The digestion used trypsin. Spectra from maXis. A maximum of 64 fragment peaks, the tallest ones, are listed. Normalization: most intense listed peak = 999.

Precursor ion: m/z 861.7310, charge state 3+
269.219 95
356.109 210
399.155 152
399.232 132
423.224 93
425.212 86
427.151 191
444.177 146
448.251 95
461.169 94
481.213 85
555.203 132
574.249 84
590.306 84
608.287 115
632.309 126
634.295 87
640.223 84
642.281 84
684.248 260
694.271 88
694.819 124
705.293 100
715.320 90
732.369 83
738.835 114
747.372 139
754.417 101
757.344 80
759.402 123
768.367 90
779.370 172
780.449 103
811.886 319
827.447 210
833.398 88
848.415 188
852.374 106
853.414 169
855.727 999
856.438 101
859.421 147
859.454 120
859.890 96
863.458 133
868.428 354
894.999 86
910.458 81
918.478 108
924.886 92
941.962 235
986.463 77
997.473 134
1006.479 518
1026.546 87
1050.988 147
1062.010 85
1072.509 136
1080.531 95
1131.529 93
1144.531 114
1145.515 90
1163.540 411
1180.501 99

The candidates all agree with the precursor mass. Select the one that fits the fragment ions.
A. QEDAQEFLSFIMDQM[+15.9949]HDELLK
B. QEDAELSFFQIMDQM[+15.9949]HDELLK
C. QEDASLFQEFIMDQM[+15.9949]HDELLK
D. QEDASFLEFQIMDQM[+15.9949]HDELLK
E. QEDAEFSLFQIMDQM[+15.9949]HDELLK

QEDAQEFLSFIMDQM[+15.9949]HDELLK (A). Looking at matched b and y ions, we get 9 for A, 5 for B, 6 for C, 5 for D and 5 for E.

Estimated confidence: highly likely
Also possible: QEDAQEFLSFIM[+15.9949]DQMHDELLK [less likely]
Peak identities (top candidate): 754.42 y6 | 1144.53 y9 | 768.37 y12 2+ | 811.89 y13 2+ | 868.43 y14 2+ | 941.96 y15 2+ | 1006.48 y16 2+ | 1163.54 y19 2+ | 444.18 b4 | 1080.53 y9-CH4SO | 859.42 y14-H2O 2+ | 997.47 y16-H2O 2+ | 1062.01 y17-NH3 2+ | 356.11 b3-NH3 | 427.15 b4-NH3 | 555.20 b5-NH3 | 684.25 b6-NH3 | 855.73 prec-H2O 3+